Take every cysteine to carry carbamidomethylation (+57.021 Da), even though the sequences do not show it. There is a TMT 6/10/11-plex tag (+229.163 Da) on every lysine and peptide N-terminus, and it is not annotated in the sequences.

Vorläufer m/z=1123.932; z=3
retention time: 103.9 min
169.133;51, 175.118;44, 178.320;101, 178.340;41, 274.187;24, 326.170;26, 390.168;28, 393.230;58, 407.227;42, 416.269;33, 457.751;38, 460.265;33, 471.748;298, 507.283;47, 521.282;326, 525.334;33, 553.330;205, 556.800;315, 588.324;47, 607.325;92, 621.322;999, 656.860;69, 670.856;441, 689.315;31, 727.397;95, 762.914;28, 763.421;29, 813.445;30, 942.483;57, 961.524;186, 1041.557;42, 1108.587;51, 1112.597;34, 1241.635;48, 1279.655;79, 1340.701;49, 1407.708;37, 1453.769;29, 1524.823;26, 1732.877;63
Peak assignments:
y_1 +R	175.118
y_2 +V	274.187
y_3 +W	460.265
y_4 +Q	588.324
y_7 +PYL	961.524
y_8 +F	1108.587
y_10 +GN	1279.655
y_11 +Q	1407.708
y_14 +PVE	1732.877
b_2 +SV	416.269
b_3 +H	553.330
b_5 +PY	813.445
b_5++	407.227
b_6 +E	942.483
b_6++	471.748
b_7 +V	1041.557
b_7++	521.282
b_8 +A	1112.597
b_8++	556.800
b_9 +E	1241.635
b_9++	621.322
b_10 +V	1340.701
b_10++	670.856
b_11++ +I	727.397
b_12 +A	1524.823
b_12++	762.914
a_3	525.334
int(PVE)	326.170
int(PYE)	390.168
int(PYEVAE)	689.315
b_12++ iso1	763.421
Candidate peptides:
* SVHPYEVAEVIALPVEQGNFPYLQWVR	firm
Modified residues: only the fixed ones
Monoisotopic mass: 3368.7760 Da
Explained intensity: 88%
Backbone bonds with an ion: 19 of 26
Source protein: Protein CutA (CUTA, O60888)
Location: 139-165
Precursor neutral mass: 3368.774 Da
Order not shown by the fragments: S1-V2, P4-Y5, P14-E16, G18-N19, P21-L23

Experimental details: Species of origin: Homo sapiens. Experimental condition: material: cultured cells. The protein sample was treated with trypsin for digestion. How were the spectra acquired? On Orbitrap Fusion Lumos, using HCD.